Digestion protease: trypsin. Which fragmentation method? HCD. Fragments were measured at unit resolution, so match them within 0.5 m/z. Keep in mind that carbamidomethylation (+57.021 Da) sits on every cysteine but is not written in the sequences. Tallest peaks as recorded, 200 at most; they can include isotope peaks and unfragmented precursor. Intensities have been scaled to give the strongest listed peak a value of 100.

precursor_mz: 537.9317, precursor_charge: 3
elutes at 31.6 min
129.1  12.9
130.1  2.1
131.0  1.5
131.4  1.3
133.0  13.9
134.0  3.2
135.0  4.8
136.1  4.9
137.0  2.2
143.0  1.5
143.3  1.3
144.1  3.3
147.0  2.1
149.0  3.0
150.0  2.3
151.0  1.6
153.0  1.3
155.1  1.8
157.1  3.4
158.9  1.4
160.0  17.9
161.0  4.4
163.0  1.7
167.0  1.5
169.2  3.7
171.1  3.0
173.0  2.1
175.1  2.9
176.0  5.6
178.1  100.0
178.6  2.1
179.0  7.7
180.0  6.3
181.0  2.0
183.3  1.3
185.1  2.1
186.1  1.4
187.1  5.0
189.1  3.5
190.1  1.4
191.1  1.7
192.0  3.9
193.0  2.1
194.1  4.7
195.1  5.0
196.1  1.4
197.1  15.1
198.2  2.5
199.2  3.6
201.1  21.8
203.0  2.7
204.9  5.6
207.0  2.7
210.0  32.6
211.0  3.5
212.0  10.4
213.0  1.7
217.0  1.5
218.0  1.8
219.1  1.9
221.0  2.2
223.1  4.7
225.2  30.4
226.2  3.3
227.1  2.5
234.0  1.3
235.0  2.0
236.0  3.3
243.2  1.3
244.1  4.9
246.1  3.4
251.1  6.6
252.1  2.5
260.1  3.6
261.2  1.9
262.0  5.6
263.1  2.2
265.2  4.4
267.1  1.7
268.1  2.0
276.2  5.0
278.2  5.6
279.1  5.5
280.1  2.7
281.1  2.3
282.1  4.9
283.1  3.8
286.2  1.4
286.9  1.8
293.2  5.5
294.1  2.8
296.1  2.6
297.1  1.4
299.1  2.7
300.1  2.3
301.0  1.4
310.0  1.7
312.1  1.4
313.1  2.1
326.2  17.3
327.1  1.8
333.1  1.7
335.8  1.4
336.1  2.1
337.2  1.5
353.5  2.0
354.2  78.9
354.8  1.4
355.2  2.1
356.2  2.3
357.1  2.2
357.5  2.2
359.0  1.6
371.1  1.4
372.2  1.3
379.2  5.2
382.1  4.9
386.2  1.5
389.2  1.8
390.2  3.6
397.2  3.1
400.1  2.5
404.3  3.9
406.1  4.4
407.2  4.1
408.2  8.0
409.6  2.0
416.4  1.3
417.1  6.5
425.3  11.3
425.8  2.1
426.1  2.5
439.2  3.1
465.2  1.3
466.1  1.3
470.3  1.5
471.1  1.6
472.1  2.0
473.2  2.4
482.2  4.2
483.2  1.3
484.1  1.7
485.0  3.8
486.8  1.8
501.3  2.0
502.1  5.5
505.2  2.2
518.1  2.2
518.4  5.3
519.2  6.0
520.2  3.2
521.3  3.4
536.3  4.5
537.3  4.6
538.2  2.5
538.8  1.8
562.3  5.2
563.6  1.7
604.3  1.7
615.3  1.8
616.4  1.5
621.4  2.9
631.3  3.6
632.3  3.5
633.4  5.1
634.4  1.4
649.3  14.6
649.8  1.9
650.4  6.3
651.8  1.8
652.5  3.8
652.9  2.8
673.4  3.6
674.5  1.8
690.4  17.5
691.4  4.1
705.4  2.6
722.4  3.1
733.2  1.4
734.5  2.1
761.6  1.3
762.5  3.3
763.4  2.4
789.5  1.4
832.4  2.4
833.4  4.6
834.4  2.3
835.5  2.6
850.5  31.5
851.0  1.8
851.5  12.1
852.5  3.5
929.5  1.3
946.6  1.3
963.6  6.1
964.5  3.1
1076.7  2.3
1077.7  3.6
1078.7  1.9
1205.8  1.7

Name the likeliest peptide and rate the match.
KDYELLCGDNTRK
ID confidence: 0.99

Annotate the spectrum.
129.1 [y1-H2O]; 136.1 [immonium Y]; 244.1 [b2]; 404.3 [y3]; 633.4 [y5]; 634.4 [y5 isotope]; 649.3 [b5]; 690.4 [y6]; 691.4 [y6 isotope]; 762.5 [b6]; 850.5 [y7]; 963.6 [y8]; 964.5 [y8 isotope]

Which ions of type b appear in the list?
b2, b5 and b6.

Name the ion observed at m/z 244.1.
The ion at m/z 244.1 is b2, corresponding to the first 2 residues (KD), charge 1+.

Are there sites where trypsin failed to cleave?
2, after K1 and R12.